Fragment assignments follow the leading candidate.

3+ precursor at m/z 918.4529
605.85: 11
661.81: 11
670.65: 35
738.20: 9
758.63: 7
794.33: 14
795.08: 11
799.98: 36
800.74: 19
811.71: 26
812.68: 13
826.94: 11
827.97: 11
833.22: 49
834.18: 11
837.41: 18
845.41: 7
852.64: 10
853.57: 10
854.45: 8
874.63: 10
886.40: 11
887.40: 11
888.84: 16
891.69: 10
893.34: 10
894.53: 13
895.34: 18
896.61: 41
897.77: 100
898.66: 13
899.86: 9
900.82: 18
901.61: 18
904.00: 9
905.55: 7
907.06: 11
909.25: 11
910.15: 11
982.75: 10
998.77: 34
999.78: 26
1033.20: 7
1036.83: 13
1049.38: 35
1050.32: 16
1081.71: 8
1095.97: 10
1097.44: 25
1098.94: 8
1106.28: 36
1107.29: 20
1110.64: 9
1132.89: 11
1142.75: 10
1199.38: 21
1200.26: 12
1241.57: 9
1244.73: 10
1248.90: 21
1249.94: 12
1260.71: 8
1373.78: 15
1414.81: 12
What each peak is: 670.65 y11++; 758.63 b6; 799.98 y20+++; 833.22 y21+++; 894.53 y15++; 895.34 b7; 998.77 y17++; 1036.83 y9; 1049.38 y18++; 1106.28 y19++; 1199.38 y20++; 1248.90 y21++; 1414.81 b12
Suggested sequence: AWVWNTHADFADEC(pam)PKPELLAIR (0.75)
Measured neutral mass: 2752.337 Da

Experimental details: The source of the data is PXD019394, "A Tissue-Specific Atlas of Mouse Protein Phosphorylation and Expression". Derived from Mus musculus. Sample details: run type: fraction series; material: brain; extract: whole proteome, in-gel tryptic digest; fraction: 10. Protease for the digest: trypsin. The measurements used LTQ Orbitrap as the mass spectrometer and CID for fragmentation. Fragment m/z values are accurate only to about 0.5.